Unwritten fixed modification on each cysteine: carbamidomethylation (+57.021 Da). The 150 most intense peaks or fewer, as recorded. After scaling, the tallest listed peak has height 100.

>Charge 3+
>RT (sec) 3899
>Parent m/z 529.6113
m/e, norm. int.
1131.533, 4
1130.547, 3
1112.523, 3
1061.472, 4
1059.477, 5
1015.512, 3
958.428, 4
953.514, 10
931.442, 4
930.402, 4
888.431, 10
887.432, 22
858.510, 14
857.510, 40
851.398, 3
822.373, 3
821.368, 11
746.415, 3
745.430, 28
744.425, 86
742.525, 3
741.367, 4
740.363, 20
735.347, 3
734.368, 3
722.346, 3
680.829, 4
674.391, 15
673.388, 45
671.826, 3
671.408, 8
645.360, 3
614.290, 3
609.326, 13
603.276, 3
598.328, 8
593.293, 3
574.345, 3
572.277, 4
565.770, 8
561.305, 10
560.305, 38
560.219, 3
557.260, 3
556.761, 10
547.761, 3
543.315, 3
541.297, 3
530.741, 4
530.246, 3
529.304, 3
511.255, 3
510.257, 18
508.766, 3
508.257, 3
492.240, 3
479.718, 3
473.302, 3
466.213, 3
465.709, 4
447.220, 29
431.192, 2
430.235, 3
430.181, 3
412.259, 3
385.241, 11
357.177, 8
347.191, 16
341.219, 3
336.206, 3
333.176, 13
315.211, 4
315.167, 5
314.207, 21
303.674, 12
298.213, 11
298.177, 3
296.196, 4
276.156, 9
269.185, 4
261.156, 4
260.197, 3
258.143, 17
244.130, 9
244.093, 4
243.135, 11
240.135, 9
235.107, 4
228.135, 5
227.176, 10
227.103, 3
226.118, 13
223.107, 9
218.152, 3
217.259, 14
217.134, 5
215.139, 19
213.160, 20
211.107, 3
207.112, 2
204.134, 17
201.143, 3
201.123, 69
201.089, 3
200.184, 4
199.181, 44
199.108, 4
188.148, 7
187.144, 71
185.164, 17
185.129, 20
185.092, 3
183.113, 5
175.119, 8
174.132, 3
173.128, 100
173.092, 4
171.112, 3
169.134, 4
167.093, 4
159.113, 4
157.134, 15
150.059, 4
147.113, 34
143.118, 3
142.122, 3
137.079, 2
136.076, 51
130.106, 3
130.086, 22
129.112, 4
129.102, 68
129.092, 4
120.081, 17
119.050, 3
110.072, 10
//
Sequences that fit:
1. ILETDKFMVYAEK (confidence 99%)
Elemental formula: C73H115N15O22S
Calculated mass: 1585.8062 Da
Matched intensity: 26%
Protein match: Ribonuclease Z (rnz, Q8DT90)
Residues: 130-142
Neutral mass: 1585.812 Da
Residues whose order the peaks leave open: E3-T4, D5-K6
Identified fragments: 129.102 y1-H2O | 136.076 immonium Y | 199.181 a2 | 147.113 y1 | 130.086 y1-NH3 | 887.432 y7 | 740.363 y6 | 510.257 y4 | 258.143 y2-H2O | 120.081 immonium F | 347.191 y3 | 609.326 y5 | 888.431 y7+i | 227.176 b2 | 276.156 y2 | 680.829 y11^2 | 741.367 y6+i | 200.184 a2+i | 130.106 y1-H2O+i | 671.826 y11-H2O^2 | 1130.547 y9 | 722.346 y6-H2O | 511.255 y4+i | 492.240 y4-H2O | 137.079 immonium Y+i

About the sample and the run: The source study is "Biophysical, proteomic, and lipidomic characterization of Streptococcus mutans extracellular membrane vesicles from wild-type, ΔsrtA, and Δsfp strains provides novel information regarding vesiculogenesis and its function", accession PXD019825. Species of origin: Streptococcus mutans serotype C. Proteins were proteolysed with trypsin. Analysis was carried out on Q Exactive HF.